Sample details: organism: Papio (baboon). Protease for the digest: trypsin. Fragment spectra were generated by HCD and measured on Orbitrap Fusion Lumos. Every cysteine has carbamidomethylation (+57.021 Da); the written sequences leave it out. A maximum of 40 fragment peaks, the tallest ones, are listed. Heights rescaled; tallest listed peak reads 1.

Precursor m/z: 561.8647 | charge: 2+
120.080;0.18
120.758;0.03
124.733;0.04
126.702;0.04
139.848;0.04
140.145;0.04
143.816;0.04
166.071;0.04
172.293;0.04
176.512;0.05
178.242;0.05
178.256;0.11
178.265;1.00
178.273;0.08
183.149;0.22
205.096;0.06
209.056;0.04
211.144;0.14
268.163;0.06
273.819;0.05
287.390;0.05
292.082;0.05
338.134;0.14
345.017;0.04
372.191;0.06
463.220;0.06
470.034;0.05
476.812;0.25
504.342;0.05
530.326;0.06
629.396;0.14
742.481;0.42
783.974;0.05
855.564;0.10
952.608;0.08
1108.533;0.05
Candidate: GLPILVELLR, high
Chemical formula: C53H95N13O13
Monoisotopic mass: 1121.7172 Da
Explained intensity: 28%
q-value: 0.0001
Precursor neutral mass: 1121.715 Da
What each peak is: {"268.163": "b3", "476.812": "y8++", "530.326": "y4", "629.396": "y5", "742.481": "y6", "855.564": "y7", "952.608": "y8"}